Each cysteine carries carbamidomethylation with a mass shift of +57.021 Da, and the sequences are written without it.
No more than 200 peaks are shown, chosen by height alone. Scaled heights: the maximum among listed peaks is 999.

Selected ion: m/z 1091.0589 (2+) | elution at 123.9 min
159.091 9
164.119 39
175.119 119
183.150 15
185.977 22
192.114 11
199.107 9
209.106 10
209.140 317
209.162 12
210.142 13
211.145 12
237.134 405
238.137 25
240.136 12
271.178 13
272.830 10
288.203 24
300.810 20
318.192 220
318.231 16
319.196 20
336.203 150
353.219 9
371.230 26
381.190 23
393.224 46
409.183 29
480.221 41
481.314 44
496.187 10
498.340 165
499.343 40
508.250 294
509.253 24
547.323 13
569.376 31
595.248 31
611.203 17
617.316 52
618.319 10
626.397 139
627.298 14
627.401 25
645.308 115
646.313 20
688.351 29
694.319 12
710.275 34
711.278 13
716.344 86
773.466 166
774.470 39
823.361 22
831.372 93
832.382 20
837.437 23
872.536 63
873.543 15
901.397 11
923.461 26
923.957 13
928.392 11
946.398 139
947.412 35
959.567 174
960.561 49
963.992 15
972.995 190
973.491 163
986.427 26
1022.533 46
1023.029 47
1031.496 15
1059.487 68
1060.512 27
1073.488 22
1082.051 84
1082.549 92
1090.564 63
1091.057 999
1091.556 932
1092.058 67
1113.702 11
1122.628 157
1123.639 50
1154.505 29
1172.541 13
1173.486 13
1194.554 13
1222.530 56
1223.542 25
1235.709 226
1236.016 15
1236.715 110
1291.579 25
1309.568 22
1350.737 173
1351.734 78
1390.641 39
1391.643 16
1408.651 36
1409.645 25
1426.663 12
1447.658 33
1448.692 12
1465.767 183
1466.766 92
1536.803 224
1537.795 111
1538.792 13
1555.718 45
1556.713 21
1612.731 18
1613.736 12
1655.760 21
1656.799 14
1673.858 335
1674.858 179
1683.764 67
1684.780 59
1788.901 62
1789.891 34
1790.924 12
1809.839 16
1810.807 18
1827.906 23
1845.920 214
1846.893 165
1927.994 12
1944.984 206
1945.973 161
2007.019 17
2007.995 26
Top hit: HVVGDHADDLYSVFGAPILR
Confidence: 99%
Modified residues: none
Elemental formula: C99H149N27O29
Monoisotopic mass: 2180.1015 Da
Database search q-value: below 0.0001
Protein match: Liver carboxylesterase 1F (Ces1f, Q64573)
Species: Rattus norvegicus
Measured neutral mass: 2180.103 Da
Annotation: {"175.119": "y1", "183.150": "int PI-CO", "209.140": "a2", "210.142": "a2 M+1", "211.145": "int PI", "237.134": "b2", "238.137": "b2 M+1", "271.178": "y2-NH3", "288.203": "y2", "318.192": "b3-H2O", "319.196": "b3-H2O M+1", "336.203": "b3", "393.224": "b4", "409.183": "int VGDH", "481.314": "y4-NH3", "498.340": "y4", "499.343": "y4 M+1", "508.250": "b5", "509.253": "b5 M+1", "569.376": "y5", "617.316": "a6", "618.319": "a6 M+1", "626.397": "y6", "627.298": "b6-H2O", "627.401": "y6 M+1", "645.308": "b6", "646.313": "b6 M+1", "688.351": "a7", "716.344": "b7", "773.466": "y7", "774.470": "y7 M+1", "831.372": "b8", "832.382": "b8 M+1", "837.437": "y15²⁺", "872.536": "y8", "873.543": "y8 M+1", "923.461": "y17²⁺", "923.957": "y17²⁺ M+1", "928.392": "b9-H2O", "946.398": "b9", "959.567": "y9", "963.992": "y18-H2O²⁺", "972.995": "y18²⁺", "973.491": "y18²⁺ M+1", "1022.533": "y19²⁺", "1023.029": "y19²⁺ M+1", "1031.496": "a10", "1059.487": "b10", "1082.051": "parent-H2O²⁺", "1082.549": "parent-H2O²⁺ M+1", "1091.057": "parent²⁺", "1091.556": "parent²⁺ M+1", "1092.058": "parent²⁺ M+2", "1122.628": "y10", "1123.639": "y10 M+1", "1235.709": "y11", "1236.715": "y11 M+1", "1291.579": "b12-H2O", "1309.568": "b12", "1350.737": "y12", "1351.734": "y12 M+1", "1390.641": "b13-H2O", "1391.643": "b13-H2O M+1", "1408.651": "b13", "1409.645": "b13 M+1", "1465.767": "y13", "1466.766": "y13 M+1", "1536.803": "y14", "1537.795": "y14 M+1", "1538.792": "y14 M+2", "1555.718": "b14", "1556.713": "b14 M+1", "1612.731": "b15", "1613.736": "b15 M+1", "1673.858": "y15", "1674.858": "y15 M+1", "1683.764": "b16", "1684.780": "b16 M+1", "1788.901": "y16", "1789.891": "y16 M+1", "1827.906": "y17-H2O", "1845.920": "y17", "1944.984": "y18", "1945.973": "y18 M+1", "2007.019": "b19"}

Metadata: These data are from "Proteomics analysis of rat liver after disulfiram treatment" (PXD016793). Taxonomy: Rattus norvegicus. Sample details: strain: Sprague-Dawley; material: liver; treatment: disulfiram; dose: 100 mg/kg body weight; medium: standard diet; time: 12 weeks. Protease used: trypsin. Fragmentation by HCD; spectra measured on Q Exactive.